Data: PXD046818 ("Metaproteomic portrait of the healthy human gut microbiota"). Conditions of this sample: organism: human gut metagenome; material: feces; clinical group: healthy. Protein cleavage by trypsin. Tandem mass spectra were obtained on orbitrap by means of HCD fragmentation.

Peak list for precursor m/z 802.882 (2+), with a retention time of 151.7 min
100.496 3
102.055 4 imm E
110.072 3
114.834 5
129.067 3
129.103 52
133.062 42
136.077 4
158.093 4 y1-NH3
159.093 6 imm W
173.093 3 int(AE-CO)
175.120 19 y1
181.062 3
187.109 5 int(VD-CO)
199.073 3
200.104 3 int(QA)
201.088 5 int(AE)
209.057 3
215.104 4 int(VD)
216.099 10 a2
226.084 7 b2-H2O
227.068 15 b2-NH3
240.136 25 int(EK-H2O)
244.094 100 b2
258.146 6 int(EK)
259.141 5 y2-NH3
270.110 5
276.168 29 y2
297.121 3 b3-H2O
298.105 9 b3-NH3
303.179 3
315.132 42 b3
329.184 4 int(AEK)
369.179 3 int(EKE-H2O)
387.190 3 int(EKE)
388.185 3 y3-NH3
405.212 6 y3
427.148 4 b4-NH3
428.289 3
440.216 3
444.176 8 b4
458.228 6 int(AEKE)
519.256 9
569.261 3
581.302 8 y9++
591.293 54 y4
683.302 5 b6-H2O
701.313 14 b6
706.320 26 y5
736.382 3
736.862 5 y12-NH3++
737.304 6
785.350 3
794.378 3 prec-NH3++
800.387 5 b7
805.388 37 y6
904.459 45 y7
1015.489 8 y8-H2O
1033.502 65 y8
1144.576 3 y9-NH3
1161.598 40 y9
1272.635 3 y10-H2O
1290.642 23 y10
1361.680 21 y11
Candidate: DQAEKEVVDWETR (very high)
Mods: none
Precursor neutral mass: 1603.749 Da
Stretches of unproven order: D1-Q2